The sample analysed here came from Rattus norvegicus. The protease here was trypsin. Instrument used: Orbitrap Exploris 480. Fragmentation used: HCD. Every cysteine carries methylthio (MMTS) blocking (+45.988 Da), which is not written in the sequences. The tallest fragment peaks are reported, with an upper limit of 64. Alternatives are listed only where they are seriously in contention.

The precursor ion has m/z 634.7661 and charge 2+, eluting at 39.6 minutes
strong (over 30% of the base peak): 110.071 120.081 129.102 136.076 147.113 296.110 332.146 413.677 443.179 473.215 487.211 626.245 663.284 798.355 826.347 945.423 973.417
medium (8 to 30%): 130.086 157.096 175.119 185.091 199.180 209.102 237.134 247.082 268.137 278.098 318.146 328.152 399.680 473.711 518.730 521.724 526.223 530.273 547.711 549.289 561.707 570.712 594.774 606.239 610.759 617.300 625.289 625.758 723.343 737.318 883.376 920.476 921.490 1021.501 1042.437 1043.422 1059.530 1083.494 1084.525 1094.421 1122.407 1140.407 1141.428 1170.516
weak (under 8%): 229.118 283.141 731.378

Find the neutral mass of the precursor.
Mass (neutral) 1267.518 Da, computed as (m/z − 1.00728) × 2.

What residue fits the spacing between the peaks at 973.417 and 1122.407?
A difference of 148.990 is observed; it matches cysteine (C) with methylthio (MMTS) blocking, residue mass 148.997.

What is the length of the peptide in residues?
9 residues.

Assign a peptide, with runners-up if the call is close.
(pyro)-QREEHYFCK, 99%

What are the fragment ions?
110.071 = imm H; 120.081 = imm F; 129.102 = y1-H2O; 130.086 = y1-NH3; 136.076 = imm Y; 147.113 = y1; 268.137 = b2; 278.098 = y2-H2O; 296.110 = y2; 332.146 = b5++; 413.677 = b6++; 443.179 = y3; 487.211 = b7++; 526.223 = b4; 561.707 = b8++; 606.239 = y4; 625.758 = prec-H2O++; 626.245 = prec-NH3++; 663.284 = b5; 798.355 = a6; 826.347 = b6; 945.423 = a7; 973.417 = b7; 1094.421 = a8; 1122.407 = b8

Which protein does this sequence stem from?
ADP-ribose glycohydrolase MACROD1 (Macrod1, Q8K4G6), residues 42 to 50; number of other genes with the same peptide: 1.

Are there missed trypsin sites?
Yes: after R2 (1 in all).